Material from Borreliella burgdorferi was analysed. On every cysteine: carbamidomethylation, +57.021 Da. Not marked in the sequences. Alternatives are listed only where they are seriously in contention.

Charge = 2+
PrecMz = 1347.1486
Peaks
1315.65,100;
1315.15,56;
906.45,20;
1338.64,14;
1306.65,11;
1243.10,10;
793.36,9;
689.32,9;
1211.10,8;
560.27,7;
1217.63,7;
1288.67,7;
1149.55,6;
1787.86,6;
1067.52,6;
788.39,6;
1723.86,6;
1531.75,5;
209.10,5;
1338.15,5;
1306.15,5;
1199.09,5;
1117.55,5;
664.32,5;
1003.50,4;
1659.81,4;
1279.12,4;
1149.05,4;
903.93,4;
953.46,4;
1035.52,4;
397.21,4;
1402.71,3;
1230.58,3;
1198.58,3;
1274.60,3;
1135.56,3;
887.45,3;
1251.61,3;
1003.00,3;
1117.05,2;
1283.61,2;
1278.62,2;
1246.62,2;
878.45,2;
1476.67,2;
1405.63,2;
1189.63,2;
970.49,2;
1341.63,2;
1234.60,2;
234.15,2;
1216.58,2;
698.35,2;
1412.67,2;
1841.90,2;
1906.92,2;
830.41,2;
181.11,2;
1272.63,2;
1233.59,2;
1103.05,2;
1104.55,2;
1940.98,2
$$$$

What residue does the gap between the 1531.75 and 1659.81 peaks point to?
The residue mass of glutamine (Q) is 128.06, which matches the gap of 128.06.

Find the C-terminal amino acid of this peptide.
Lysine, K.

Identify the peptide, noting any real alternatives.
HAPSRDEIPTLANEQM(ox)VVEYYSK, 99%

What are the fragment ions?
1315.65 -> p-CH4SO²⁺ 13C, 1315.15 -> p-CH4SO²⁺, 906.45 -> b8, 1338.64 -> p-NH3²⁺, 1243.10 -> y21²⁺, 793.36 -> b7, 689.32 -> y5, 1211.10 -> y21-CH4SO²⁺, 560.27 -> y4, 1217.63 -> b11, 1288.67 -> b12, 1149.55 -> b20²⁺ 13C, 1787.86 -> y15, 1067.52 -> b19²⁺, 788.39 -> y6, 1723.86 -> y15-CH4SO, 1531.75 -> b14, 209.10 -> b2, 1338.15 -> p-H2O²⁺, 664.32 -> b6, 1003.50 -> b9, 1659.81 -> b15, 1279.12 -> y22²⁺ 13C, 1149.05 -> b20²⁺, 903.93 -> b16²⁺, 953.46 -> b17²⁺, 397.21 -> y3, 1402.71 -> b13, 1230.58 -> b21²⁺, 887.45 -> y7, 1003.00 -> b18²⁺, 1278.62 -> y22²⁺, 1246.62 -> y22-CH4SO²⁺, 878.45 -> a8, 1476.67 -> y12, 1405.63 -> y11, 1189.63 -> a11, 970.49 -> y8-CH4SO, 1341.63 -> y11-CH4SO, 1234.60 -> y21-NH3²⁺, 234.15 -> y2, 698.35 -> PSRDEI internal, 1412.67 -> y12-CH4SO, 1841.90 -> b17-CH4SO, 830.41 -> b15²⁺, 181.11 -> a2, 1104.55 -> b10, 1940.98 -> b18-CH4SO